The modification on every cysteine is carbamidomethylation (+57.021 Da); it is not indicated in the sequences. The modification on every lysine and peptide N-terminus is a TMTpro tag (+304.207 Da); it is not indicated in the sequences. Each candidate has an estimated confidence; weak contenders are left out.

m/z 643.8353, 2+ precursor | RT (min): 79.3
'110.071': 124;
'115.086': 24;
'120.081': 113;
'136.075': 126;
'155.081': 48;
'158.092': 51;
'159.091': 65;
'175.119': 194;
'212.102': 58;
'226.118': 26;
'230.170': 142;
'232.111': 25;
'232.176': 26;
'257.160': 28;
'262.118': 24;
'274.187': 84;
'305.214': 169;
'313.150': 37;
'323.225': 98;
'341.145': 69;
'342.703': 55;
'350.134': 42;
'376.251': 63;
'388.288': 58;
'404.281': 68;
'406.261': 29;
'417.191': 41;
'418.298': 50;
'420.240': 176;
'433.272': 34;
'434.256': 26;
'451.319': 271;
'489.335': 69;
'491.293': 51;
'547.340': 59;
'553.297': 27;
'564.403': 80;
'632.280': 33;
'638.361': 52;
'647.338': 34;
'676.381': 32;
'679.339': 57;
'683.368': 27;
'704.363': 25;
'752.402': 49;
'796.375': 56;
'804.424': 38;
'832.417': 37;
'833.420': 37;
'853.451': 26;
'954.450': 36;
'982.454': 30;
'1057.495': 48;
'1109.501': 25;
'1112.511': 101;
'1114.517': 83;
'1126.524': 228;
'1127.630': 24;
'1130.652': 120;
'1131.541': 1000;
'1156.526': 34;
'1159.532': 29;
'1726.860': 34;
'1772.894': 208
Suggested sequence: WFNTCVR [99%]
Modified residues: only the fixed ones; Share of listed intensity explained: 19%; Bond coverage: 6 of 6; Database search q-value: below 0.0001; Precursor neutral mass: 1285.656 Da; Order not shown by the fragments: none
Assignments:
- F immonium, 120.081
- y1-NH3, 158.092
- W immonium, 159.091
- y1, 175.119
- y2-NH3, 257.160
- y2, 274.187
- whole tag, 305.214
- y3-NH3, 417.191
- b1, 491.293
- y5-NH3, 632.280
- b2, 638.361
- b3, 752.402
- y6, 796.375
- b4, 853.451

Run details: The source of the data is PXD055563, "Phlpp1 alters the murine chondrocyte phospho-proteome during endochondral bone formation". The analysed material came from Mus musculus. The sample: material: chondrocytes; extract: total protein (unenriched); fraction: 05. Protein cleavage by trypsin. Data were collected on Orbitrap Fusion Lumos.